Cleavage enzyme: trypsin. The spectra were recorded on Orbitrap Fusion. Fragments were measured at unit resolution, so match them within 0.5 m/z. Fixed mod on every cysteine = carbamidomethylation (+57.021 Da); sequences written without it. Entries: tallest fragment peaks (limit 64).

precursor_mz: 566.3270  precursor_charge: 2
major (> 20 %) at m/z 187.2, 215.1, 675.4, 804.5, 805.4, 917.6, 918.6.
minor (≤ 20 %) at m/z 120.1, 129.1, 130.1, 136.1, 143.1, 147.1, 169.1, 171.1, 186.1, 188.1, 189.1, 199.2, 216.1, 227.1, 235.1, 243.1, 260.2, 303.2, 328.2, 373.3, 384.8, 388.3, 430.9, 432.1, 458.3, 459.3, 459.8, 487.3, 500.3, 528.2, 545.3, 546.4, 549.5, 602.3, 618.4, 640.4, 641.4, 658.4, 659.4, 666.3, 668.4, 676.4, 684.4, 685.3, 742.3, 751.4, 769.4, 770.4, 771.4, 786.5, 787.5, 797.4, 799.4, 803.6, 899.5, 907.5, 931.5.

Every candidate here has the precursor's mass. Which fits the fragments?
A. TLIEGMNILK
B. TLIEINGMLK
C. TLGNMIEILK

Option A. Tally of matched b and y ions: 11 for A, 9 for B and 7 for C.

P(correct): 0.99
Fragment ions:
147.1,y1
260.2,y2
373.3,y3
487.3,y4
618.4,y5
675.4,y6
804.5,y7
917.6,y8
215.1,b2
328.2,b3
129.1,y1-18
243.1,y2-17
658.4,y6-17
786.5,y7-18
899.5,y8-18
742.3,b7-17
187.2,a2
659.4,y6-17+i
676.4,y6+i
805.4,y7+i
918.6,y8+i